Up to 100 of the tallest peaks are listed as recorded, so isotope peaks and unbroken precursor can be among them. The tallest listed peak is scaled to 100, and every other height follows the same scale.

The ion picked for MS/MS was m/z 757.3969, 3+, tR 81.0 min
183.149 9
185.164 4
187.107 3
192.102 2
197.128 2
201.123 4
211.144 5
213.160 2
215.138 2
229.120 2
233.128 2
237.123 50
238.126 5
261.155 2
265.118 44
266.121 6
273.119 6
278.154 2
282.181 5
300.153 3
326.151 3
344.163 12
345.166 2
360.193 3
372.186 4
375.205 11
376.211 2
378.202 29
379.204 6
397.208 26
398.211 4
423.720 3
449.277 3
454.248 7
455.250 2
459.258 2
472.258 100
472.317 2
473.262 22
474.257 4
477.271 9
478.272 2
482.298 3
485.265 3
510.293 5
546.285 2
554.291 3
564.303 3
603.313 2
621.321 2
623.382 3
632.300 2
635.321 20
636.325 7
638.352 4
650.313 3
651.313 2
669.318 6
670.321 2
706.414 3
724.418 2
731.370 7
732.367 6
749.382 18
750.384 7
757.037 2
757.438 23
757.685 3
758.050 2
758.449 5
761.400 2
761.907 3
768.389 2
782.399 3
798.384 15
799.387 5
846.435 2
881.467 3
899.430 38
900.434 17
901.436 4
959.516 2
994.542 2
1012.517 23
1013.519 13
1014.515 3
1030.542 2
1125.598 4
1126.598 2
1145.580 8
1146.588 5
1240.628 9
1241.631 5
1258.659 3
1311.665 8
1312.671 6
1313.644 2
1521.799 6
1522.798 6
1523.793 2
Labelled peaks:
y2 278.154
y3 375.205
y4 472.258
y5 635.321
y6 798.384
y7 899.430
y8 1012.517
y9 1125.598
y10 1240.628
y11 1311.665
y13 1521.799
y13(2+) 761.400
b2 265.118
b3 378.202
b4 477.271
b5 564.303
b6 621.321
b7 749.382
b8 846.435
b9 959.516
b11 1145.580
b12 1258.659
y4-H2O 454.248
b3-H2O 360.193
b4-H2O 459.258
b6-H2O 603.313
b7-H2O 731.370
a2 237.123
a4 449.277
PL-CO internal 183.149
LV-CO internal 185.164
VS internal 187.107
IT-H2O internal 197.128
PL internal 211.144
LV internal 213.160
IT internal 215.138
SGQ internal 273.119
PLA internal 282.181
LAD internal 300.153
PPM internal 326.151
VSGQ internal 372.186
PLAD internal 397.208
PLADI internal 510.293
a2 13C 238.126
b2 13C 266.121
y3 13C 376.211
b3 13C 379.204
PLAD internal 13C 398.211
y4-H2O 13C 455.250
y4 13C 473.262
b4 13C 478.272
y5 13C 636.325
b7-H2O 13C 732.367
b7 13C 750.384
y13(2+) 13C 761.907
y6 13C 799.387
y7 13C 900.434
y7 13C2 901.436
y8 13C 1013.519
y8 13C2 1014.515
y9 13C 1126.598
b11 13C 1146.588
y10 13C 1241.631
y11 13C 1312.671
y13 13C 1522.798
y13 13C2 1523.793
Possible peptides:
1. TYLVSGQPLADIITYYPPMK (99%)
Modified residues: none | Theoretical neutral mass: 2269.1704 Da | Bond coverage: 17 of 19 | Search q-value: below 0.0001 | Species: Bos taurus

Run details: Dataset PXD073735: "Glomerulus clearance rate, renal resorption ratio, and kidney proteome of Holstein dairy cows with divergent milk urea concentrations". Organism: Bos taurus. Digest: trypsin. The mass spectrometer was Q Exactive HF.